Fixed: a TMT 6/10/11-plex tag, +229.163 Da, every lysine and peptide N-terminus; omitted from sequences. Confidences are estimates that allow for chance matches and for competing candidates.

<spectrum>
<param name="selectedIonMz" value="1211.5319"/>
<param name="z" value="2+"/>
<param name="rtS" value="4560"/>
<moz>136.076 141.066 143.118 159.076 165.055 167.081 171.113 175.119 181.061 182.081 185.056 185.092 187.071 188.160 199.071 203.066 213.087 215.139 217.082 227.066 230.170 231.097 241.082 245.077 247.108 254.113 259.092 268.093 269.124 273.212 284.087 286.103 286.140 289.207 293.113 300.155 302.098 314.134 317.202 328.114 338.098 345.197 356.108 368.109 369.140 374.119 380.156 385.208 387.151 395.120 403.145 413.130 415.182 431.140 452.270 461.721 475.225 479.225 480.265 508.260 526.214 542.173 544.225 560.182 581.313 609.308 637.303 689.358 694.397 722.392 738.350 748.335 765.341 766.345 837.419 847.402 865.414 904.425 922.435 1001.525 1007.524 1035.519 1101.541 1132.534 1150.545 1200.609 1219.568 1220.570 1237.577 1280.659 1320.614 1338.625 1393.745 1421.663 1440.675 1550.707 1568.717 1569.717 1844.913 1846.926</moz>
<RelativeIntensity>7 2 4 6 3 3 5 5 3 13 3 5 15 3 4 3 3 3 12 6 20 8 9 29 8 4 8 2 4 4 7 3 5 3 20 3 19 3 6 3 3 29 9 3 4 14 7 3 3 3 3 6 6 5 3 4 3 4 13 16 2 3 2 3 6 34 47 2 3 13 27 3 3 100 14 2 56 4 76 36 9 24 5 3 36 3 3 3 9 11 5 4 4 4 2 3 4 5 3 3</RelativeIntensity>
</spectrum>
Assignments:
* 182.08 = y1
* 345.20 = b1
* 508.26 = b2
* 637.30 = b3
* 766.35 = b4
* 865.41 = b5
* 922.44 = b6
* 1035.52 = b7
* 1150.55 = b8
* 1237.58 = b9
* 1338.63 = b10
* 1568.72 = b12
* 293.11 = y2-H2O
* 748.34 = b4-H2O
* 847.40 = b5-H2O
* 904.43 = b6-H2O
* 1132.53 = b8-H2O
* 1219.57 = b9-H2O
* 1320.61 = b10-H2O
* 1421.66 = b11-H2O
* 1550.71 = b12-H2O
* 317.20 = a1
* 480.27 = a2
* 609.31 = a3
* 738.35 = a4
* 837.42 = a5
* 1007.52 = a7
* 143.12 = internal GI-CO
* 159.08 = internal GE-CO
* 171.11 = internal GI
* 185.06 = internal DS-H2O
* 187.07 = internal GE
* 203.07 = internal DS
* 213.09 = internal TE-H2O
* 217.08 = internal ED-CO
* 227.07 = internal ED-H2O
* 231.10 = internal TE
* 241.08 = internal EE-H2O
* 245.08 = internal ED
* 259.09 = internal EE
* 284.09 = internal GED-H2O
* 286.14 = internal EVG
* 300.16 = internal ELG
* 302.10 = internal GED
* 356.11 = internal EDE-H2O
* 374.12 = internal EDE
* 385.21 = internal VGID
* 415.18 = internal EEVG
* 431.14 = internal GEDE
* 136.08 = immonium Y
* 230.17 = whole tag
* 1220.57 = b9-H2O isotope
* 1569.72 = b12 isotope
Putative peptide: DYEEVGIDSTTELGEDEEY
How sure: 0.99
Chemical formula: C100[13C]4H153N20[15N]O45
Error: +2.4 ppm
Intensity explained: 78%
Species: Drosophila melanogaster
Measured neutral mass: 2421.049 Da
Stretches of unproven order: T11-E12, L13-E18

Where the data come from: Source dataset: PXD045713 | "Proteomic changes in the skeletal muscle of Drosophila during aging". The sample was taken from Drosophila melanogaster. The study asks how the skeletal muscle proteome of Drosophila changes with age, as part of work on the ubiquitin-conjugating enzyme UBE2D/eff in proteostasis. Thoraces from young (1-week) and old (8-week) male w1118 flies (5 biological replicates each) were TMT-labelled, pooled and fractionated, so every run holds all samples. Recorded for this sample: run type: fraction series; strain: w1118; material: thorax (skeletal muscle), male; mixed conditions: age 1 week and 8 weeks; fraction: 11. Proteolysis: trypsin. Data were collected with HCD fragmentation on Orbitrap Fusion.